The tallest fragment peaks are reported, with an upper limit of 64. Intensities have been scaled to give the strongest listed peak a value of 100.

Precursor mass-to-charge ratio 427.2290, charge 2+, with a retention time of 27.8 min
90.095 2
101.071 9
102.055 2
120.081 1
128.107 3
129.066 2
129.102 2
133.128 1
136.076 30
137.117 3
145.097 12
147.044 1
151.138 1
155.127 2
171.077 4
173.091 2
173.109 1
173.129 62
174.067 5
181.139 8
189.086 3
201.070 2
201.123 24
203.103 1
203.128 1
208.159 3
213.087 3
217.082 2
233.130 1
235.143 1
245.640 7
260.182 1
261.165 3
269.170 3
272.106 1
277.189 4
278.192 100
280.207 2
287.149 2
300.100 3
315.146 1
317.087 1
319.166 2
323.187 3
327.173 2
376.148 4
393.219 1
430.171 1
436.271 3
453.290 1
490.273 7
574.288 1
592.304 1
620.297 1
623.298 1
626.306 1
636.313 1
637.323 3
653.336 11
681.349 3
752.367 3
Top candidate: TVYPDPR(+6)
Certainty: 99%
Next best: none in contention
Molecular formula: C32[13C]6H58N10O12
Theoretical neutral mass: 852.4437 Da
Error: -0.3 ppm
Share of listed intensity explained: 71%
Bonds covered: 5 of 6
Source protein: Alpha-ketoglutarate-dependent dioxygenase alkB homolog 3 (ALKBH3, Q96Q83)
Position in protein: 276-282
Organism: Homo sapiens
Neutral mass: 852.443 Da
Stretches of unproven order: T1-V2
Ions assigned:
m/z 181.14: y1
m/z 278.19: y2
m/z 393.22: y3
m/z 490.27: y4
m/z 245.64: y4++
m/z 653.34: y5
m/z 327.17: y5++
m/z 201.12: b2
m/z 260.18: y2-H2O
m/z 261.17: y2-NH3
m/z 636.31: y5-NH3
m/z 173.13: a2
m/z 213.09: internal PD
m/z 376.15: internal YPD
m/z 136.08: imm Y

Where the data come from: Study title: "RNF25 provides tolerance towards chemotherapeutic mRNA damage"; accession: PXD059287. Organism of origin: Homo sapiens. The enzyme used for digestion was trypsin. Instrument used: Q Exactive Plus. Fragmentation used: HCD.